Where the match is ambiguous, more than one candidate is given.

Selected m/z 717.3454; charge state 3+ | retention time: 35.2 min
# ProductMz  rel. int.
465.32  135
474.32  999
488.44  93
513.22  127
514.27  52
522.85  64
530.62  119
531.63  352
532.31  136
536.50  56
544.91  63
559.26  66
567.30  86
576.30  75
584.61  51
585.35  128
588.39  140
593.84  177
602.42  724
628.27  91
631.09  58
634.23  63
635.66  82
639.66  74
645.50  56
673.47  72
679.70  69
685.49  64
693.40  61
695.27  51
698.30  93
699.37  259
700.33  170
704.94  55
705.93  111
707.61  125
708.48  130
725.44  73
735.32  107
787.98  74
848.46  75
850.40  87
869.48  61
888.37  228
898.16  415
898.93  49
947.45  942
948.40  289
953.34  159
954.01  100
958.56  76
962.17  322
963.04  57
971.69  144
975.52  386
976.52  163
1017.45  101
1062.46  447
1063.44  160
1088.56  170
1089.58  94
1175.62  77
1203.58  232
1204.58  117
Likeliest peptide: LNQGYKDGVIDPDTEEAGTK
Estimated confidence: confident
Molecular formula: C91H144N24O36
Calculated mass: 2149.0175 Da
Precursor mass error: -1.5 ppm
Intensity explained: 72%
Bond coverage: 11 of 19
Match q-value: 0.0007
Species: Butyrivibrio fibrisolvens
Measured neutral mass: 2149.014 Da
Peak assignments: y9^2 at 474.32; b9^2 at 488.44; y10-H2O^2 at 522.85; y10^2 at 531.63; b10^2 at 544.91; b5-NH3 at 559.26; b5 at 576.30; y11^2 at 588.39; b11^2 at 602.42; y6 at 634.23; b13-H2O^2 at 699.37; b13^2 at 708.48; y7 at 735.32; y15^2 at 787.98; a8 at 848.46; y8 at 850.40; y16^2 at 869.48; b16^2 at 888.37; y17^2 at 898.16; y9 at 947.45; y9+i at 948.40; b9-NH3 at 958.56; y18^2 at 962.17; b9 at 975.52; b9+i at 976.52; y10 at 1062.46; y10+i at 1063.44; b10 at 1088.56; b10+i at 1089.58; y11 at 1175.62; b11 at 1203.58; b11+i at 1204.58

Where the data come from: The peptides result from digestion with trypsin. Fragmentation = CID. Fragments were measured at unit resolution, so match them within 0.5 m/z.